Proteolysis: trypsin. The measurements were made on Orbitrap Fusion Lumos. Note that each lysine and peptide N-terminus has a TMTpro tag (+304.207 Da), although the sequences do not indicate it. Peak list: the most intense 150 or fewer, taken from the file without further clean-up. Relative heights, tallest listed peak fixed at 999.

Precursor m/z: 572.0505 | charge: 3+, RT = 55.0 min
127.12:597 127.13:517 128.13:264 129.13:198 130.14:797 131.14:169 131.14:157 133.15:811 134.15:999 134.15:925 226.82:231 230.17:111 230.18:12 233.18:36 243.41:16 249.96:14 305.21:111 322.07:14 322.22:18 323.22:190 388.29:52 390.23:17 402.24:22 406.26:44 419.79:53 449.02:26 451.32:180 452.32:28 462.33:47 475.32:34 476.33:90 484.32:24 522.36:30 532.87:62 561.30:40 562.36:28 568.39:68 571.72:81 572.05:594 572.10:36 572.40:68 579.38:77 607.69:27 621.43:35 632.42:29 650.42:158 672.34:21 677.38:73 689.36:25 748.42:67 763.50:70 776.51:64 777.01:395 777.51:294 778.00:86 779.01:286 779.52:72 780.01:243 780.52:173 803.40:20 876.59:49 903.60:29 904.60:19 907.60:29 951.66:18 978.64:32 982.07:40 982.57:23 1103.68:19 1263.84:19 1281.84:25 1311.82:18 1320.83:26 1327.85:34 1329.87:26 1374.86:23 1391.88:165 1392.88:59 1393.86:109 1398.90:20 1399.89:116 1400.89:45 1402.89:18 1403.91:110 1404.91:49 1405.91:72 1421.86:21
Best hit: TKLLAQK, 99%
Chemical formula: C60[13C]21H143N13[15N]6O19 | Monoisotopic mass: 1713.1334 Da | Intensity explained: 63% | Backbone bonds with an ion: 6 of 6 | Measured neutral mass: 1713.130 Da
Peak identities:
tag reporter	127.12
tag reporter	127.13
tag reporter	128.13
tag reporter	129.13
tag reporter	130.14
tag reporter	131.14
tag reporter	131.14
tag reporter	133.15
tag reporter	134.15
tag reporter	134.15
tag ion	305.21
b1	406.26
b2++	419.79
y1	451.32
y1 M+1	452.32
b3++	476.33
b4++	532.87
y2-NH3	562.36
b5++	568.39
prec+++	572.05
y2	579.38
b6++	632.42
y3	650.42
y4	763.50
y5	876.59
b3	951.66
b6	1263.84